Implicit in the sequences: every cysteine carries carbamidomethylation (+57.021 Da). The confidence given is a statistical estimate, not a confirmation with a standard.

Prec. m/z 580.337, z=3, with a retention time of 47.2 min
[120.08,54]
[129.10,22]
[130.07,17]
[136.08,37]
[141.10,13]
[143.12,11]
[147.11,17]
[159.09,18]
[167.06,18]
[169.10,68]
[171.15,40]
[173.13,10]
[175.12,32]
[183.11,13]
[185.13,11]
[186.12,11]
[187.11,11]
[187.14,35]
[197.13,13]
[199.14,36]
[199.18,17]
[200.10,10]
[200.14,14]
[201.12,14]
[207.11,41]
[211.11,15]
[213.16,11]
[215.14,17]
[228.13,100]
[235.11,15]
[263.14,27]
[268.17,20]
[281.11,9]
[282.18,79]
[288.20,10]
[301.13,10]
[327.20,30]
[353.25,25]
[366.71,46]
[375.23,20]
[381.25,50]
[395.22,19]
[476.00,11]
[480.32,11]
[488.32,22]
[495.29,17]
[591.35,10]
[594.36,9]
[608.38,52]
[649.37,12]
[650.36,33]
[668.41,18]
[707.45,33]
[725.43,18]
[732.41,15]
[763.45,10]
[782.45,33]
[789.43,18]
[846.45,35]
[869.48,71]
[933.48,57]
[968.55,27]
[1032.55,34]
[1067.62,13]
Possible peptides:
1. INVPAIVVSGGPM(ox)LSLR	firm
Modifications: oxidation on M13; Elemental formula: C77H135N21O22S; Monoisotopic mass: 1737.9811 Da; Cleavages seen: 13 of 16; From protein: Dihydroxy-acid dehydratase (ilvD, A3DIY3); Measured neutral mass: 1737.989 Da
Peaks accounted for: 175.12 = y1, 200.14 = a2, 211.11 = b2-NH3, 228.13 = b2, 268.17 = int(VPA), 282.18 = int(PAI), 288.20 = y2, 327.20 = b3, 366.71 = y6++, 375.23 = y3, 381.25 = int(VPAI), 395.22 = y7++, 480.32 = int(PAIVV), 488.32 = y4, 495.29 = b5, 591.35 = b6-NH3, 608.38 = b6, 649.37 = y13-H2O++, 668.41 = y6-CH4SO, 707.45 = b7, 725.43 = y7-CH4SO, 732.41 = y6, 782.45 = y8-CH4SO, 789.43 = y7, 846.45 = y8, 869.48 = y9-CH4SO, 933.48 = y9, 968.55 = y10-CH4SO, 1032.55 = y10, 1067.62 = y11-CH4SO

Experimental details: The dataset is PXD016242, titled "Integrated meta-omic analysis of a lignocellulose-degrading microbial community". Sample conditions: organism: SEM1b microbial consortium (Ruminiclostridium thermocellum, Coprothermobacter proteolyticus, Methanothermobacter thermautotrophicus and others); material: cells from culture; medium: spruce cellulose medium; time: 38 h. Enzyme: trypsin. MS/MS on Q Exactive, fragmentation by HCD.